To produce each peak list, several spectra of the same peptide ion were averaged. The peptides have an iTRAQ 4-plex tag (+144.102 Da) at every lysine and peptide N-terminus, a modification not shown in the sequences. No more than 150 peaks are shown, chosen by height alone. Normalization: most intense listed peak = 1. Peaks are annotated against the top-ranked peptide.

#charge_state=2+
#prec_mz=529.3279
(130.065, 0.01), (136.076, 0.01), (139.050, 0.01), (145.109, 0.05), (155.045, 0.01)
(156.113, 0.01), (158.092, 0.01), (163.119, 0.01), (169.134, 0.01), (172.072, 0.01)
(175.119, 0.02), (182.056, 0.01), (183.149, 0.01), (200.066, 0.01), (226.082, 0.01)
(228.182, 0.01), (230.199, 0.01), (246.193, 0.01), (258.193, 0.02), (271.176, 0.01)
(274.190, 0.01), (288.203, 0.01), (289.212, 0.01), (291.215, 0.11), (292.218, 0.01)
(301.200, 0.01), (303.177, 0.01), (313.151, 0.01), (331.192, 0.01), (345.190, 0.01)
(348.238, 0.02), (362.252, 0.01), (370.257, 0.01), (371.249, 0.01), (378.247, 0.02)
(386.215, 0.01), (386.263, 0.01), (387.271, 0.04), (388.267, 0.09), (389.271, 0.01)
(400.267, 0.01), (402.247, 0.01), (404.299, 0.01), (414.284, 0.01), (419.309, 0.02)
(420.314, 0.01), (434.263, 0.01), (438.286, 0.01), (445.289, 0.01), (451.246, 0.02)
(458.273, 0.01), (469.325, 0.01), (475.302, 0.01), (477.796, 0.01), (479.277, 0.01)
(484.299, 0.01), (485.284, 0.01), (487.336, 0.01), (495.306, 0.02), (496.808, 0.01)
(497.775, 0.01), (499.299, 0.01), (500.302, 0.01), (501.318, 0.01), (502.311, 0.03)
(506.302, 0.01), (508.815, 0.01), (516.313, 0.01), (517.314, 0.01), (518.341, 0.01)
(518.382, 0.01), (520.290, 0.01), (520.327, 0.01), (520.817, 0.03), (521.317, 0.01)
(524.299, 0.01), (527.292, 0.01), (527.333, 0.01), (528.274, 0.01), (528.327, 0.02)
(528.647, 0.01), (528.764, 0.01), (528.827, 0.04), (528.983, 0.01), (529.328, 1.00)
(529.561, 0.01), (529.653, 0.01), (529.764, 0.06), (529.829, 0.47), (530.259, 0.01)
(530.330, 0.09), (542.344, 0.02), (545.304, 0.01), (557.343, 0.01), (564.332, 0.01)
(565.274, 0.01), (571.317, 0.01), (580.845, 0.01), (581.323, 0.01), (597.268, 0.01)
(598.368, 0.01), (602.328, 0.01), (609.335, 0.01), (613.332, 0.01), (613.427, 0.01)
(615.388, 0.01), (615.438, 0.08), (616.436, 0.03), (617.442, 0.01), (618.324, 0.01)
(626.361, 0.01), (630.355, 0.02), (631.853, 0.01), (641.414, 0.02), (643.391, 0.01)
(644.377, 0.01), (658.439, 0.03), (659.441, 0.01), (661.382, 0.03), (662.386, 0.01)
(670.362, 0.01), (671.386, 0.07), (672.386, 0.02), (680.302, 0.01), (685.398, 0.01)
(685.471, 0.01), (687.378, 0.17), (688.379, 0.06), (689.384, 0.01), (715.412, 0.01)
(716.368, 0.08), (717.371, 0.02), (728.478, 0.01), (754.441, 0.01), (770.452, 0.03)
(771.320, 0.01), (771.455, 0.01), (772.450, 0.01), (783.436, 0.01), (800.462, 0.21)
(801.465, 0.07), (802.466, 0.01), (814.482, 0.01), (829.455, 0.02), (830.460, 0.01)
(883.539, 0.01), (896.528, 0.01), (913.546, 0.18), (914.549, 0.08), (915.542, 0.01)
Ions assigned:
  175.119 y1
  288.203 y2
  387.271 y3
  516.313 y4
  630.355 y5
  687.378 y6
  800.462 y7
  258.193 b1
  542.344 b4
  671.386 b5
  770.452 b6
  883.539 b7
  158.092 y1-NH3
  271.176 y2-NH3
  613.332 y5-NH3
  783.436 y7-NH3
  230.199 a1
  643.391 a5
  520.327 precursor-H2O²⁺
  520.817 precursor-NH3²⁺
  529.328 precursor²⁺
  145.109 cleaved tag
  517.314 y4 isotope
  521.317 precursor-NH3²⁺ isotope
  672.386 b5 isotope
  688.379 y6 isotope
  689.384 y6 2nd isotope
  771.455 b6 isotope
  772.450 b6 2nd isotope
  801.465 y7 isotope
  802.466 y7 2nd isotope
Ranking:
  LIGNEVLR | near certain
Formula: C44[13C]3H84N13[15N]O13
Monoisotopic mass: 1056.6413 Da
Bond coverage: 7 of 7
Order not fixed by the main ion series: none

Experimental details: Organism(s): Plasmodium falciparum. Fragmentation | HCD.